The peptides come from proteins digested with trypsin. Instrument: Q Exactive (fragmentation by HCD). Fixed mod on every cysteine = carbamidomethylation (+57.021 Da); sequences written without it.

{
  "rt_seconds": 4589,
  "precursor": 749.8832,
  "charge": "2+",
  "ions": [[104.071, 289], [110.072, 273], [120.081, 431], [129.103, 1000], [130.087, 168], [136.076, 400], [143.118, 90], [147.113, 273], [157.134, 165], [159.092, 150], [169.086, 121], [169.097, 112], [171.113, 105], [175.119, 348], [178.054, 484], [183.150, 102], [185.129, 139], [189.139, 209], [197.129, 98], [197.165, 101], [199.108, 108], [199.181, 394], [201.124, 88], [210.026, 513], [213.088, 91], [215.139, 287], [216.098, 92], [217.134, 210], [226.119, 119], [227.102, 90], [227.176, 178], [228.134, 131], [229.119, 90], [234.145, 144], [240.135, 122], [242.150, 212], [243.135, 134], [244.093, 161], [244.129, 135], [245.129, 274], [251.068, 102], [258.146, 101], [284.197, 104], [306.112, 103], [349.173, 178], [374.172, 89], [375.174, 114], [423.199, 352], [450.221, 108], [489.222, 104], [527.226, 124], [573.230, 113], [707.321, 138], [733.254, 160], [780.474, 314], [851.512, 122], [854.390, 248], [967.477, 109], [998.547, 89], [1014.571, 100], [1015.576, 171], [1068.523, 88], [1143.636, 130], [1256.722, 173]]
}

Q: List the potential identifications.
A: LLGM(ox)TLFEQTDSK
Reliability: high, 90%
Other candidates: none

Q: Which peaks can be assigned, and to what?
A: 129.103 [y1-H2O], 120.081 [immonium F], 199.181 [a2], 147.113 [y1], 854.390 [y7], 227.176 [b2], 349.173 [y3], 130.087 [y1-NH3], 234.145 [y2], 707.321 [y6], 967.477 [y8], 450.221 [y4], 284.197 [b3], 306.112 [internal GM(ox)T], 1068.523 [y9]